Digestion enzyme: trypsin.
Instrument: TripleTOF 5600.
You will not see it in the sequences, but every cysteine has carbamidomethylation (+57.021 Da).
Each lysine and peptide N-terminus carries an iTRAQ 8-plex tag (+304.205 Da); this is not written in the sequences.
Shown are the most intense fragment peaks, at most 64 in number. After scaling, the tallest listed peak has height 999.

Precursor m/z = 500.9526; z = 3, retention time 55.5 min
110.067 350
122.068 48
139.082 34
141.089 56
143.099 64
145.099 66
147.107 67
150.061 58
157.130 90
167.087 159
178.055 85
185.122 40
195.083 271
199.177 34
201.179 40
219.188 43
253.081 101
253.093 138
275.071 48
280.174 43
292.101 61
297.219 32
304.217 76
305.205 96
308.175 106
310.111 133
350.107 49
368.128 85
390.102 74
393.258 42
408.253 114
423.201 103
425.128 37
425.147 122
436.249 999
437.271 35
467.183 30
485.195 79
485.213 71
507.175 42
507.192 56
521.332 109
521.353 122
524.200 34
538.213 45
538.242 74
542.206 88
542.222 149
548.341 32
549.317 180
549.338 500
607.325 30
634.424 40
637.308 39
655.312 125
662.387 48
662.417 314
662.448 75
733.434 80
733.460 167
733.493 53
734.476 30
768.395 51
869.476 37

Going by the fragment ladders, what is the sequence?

The precursor m/z of 500.9526 at charge 3+ translates to a neutral mass of 1499.836 Da.

y ladder, starting at 19.018 for water plus a proton, read from the C-terminus:
y? 485.195: +466.177 = an unread stretch
y? 542.222: +57.027 = G
y? 655.312: +113.090 = L/I
y? 768.395: +113.083 = L/I
From the final y ion to the whole peptide (MH+): 732.45 = an unread stretch

The b-ion series, read from the N-terminus, with a start of 1.007 (one proton):
b1 436.249: +435.242 = M with the terminal +304.21
b2 549.338: +113.089 = L/I
b3 662.417: +113.079 = L/I
b4 733.460: +71.043 = A

Together the steps give MLLALLG<gap 466.177>, with each open stretch written as its mass. Mass does not tell L from I, so L stands for either.

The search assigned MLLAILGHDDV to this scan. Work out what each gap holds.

- HDDV: calculated 466.181, observed 466.177
The whole peptide comes to 1499.832 Da, against 1499.836 measured.

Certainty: 99%
Explained peaks:
ion	m/z
b1	436.249
b2	549.338
b3	662.417
b4	733.460
y5	542.222
internal HD	253.093
y6	655.312
a1	408.253
a2	521.332
internal LGH	308.175
internal LGHD	423.201
y4	485.195
y7	768.395
a3	634.424
y5-H2O	524.200
y4-H2O	467.183